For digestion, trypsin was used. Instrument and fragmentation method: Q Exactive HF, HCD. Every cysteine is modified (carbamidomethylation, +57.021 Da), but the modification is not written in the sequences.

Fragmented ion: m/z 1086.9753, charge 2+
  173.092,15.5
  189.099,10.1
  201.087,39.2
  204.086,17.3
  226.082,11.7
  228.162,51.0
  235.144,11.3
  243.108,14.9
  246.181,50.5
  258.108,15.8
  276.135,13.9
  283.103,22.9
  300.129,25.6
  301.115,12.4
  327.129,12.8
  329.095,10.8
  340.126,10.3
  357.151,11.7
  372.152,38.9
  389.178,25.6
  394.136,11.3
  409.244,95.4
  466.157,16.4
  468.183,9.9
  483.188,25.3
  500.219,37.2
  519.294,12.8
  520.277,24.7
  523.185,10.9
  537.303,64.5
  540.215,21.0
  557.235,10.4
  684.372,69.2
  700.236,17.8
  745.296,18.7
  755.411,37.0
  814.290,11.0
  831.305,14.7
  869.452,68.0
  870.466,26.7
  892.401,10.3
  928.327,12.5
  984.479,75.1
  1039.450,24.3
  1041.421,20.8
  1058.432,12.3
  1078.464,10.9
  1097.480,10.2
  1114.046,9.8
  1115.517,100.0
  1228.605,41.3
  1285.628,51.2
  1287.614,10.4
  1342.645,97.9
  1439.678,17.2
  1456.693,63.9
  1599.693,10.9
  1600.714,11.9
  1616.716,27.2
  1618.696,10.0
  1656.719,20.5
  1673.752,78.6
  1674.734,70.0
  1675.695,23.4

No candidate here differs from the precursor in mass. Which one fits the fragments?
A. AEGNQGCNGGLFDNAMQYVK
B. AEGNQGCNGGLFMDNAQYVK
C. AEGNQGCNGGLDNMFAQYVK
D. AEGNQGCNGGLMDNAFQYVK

D fits best. Number of matched b and y ions: 17 for A, 17 for B, 18 for C and 20 for D.

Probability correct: 0.99
Explained peaks: 173.092 a2; 201.087 b2; 243.108 internal NQ; 246.181 y2; 258.108 b3; 276.135 internal FQ; 283.103 internal EGN-H2O; 300.129 internal GNQ; 301.115 internal EGN; 357.151 internal GNQG; 372.152 b4; 409.244 y3; 483.188 b5-NH3; 519.294 y4-H2O; 520.277 y4-NH3; 537.303 y4; 557.235 b6; 684.372 y5; 700.236 b7-NH3; 755.411 y6; 831.305 b8; 869.452 y7; 892.401 y16-H2O²⁺; 928.327 b10-NH3; 984.479 y8; 1058.432 b11; 1078.464 prec-NH3²⁺; 1115.517 y9; 1228.605 y10; 1285.628 y11; 1342.645 y12; 1456.693 y13; 1599.693 y14-NH3; 1616.716 y14; 1656.719 y15-NH3; 1673.752 y15